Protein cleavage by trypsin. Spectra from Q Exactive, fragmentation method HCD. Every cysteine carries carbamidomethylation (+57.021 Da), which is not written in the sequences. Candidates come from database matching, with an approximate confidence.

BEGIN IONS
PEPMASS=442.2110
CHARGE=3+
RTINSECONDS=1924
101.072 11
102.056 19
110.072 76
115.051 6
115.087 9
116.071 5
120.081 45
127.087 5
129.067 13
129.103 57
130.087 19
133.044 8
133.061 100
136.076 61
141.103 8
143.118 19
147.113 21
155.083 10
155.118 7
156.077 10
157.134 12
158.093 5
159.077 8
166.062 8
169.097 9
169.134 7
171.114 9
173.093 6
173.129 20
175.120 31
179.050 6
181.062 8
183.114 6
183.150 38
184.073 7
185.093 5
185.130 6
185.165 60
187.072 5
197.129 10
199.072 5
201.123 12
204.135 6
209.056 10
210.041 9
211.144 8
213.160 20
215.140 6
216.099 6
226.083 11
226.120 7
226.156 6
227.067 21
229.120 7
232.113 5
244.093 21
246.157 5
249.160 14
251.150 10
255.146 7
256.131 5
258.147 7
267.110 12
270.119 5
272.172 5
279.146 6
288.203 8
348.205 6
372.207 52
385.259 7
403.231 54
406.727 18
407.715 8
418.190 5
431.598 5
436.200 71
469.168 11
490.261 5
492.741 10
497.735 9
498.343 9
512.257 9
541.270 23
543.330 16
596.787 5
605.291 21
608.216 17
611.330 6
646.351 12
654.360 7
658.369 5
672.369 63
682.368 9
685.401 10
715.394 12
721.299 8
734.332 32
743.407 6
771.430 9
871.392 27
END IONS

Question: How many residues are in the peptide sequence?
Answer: Residues: 11.

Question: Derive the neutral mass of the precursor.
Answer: From (m/z − 1.00728) × 3 we get 1323.611 Da.

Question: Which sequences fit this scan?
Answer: DQPIHESDLRD 99%

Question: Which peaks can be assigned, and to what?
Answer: 403.231 y3 | 605.291 y5 | 734.332 y6 | 871.392 y7 | 436.200 y7^2 | 492.741 y8^2 | 541.270 y9^2 | 244.093 b2 | 596.787 y10-NH3^2 | 226.083 b2-H2O | 227.067 b2-NH3 | 216.099 a2 | 348.205 internal PIH | 469.168 internal HESD | 101.072 immonium Q | 102.056 immonium E | 110.072 immonium H

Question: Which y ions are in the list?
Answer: y3, y5, y6, y7, y8 and y9.

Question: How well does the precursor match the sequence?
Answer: m/z (calc) = 442.2091; error = +4.3 ppm.